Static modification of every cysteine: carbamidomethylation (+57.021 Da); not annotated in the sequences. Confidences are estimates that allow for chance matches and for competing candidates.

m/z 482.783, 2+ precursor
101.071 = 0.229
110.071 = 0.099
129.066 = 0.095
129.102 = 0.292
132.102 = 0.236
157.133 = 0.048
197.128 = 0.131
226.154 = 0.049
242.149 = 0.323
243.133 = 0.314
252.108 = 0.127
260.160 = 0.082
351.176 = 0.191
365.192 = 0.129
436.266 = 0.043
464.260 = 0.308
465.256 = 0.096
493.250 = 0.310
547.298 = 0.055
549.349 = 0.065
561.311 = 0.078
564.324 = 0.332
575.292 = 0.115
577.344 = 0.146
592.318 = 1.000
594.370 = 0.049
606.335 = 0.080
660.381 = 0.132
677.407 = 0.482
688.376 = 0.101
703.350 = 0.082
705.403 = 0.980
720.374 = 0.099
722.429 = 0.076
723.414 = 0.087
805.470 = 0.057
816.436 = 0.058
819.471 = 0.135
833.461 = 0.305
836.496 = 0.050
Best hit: GAINHVLQL, probability 99%
Chemical formula: C43H73N13O12 | Theoretical neutral mass: 963.5502 Da | Matched intensity: 81% | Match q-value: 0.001 | From protein: ATP-dependent RNA helicase DHX58 (DHX58, Q96C10) | Observed mass: 963.551 Da | Residues the ladder does not order: G1-A2, N4-H5
What each peak is: 101.071 -> a2, 110.071 -> H immonium, 129.066 -> b2, 132.102 -> y1, 242.149 -> b3, 243.133 -> y2-NH3, 252.108 -> int NH, 260.160 -> y2, 351.176 -> int NHV, 365.192 -> int INH, 464.260 -> int INHV, 465.256 -> a5, 493.250 -> b5, 564.324 -> a6, 575.292 -> b6-NH3, 592.318 -> b6, 677.407 -> a7, 688.376 -> b7-NH3, 705.403 -> b7, 723.414 -> y6, 805.470 -> a8, 816.436 -> b8-NH3, 819.471 -> y7-NH3, 833.461 -> b8, 836.496 -> y7

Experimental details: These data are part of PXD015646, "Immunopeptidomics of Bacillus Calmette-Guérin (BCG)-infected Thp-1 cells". Experimental condition: organism: Homo sapiens infected with Mycobacterium bovis BCG; strain: THP-1; material: macrophage-like cells (PMA-differentiated); treatment: infection with BCG-GFP; extract: HLA class I-bound peptides (W6/32 immunoprecipitation); fraction: pooled even HPLC fractions. Sample preparation did not include digestion with a protease. The instrument was Orbitrap Fusion Lumos.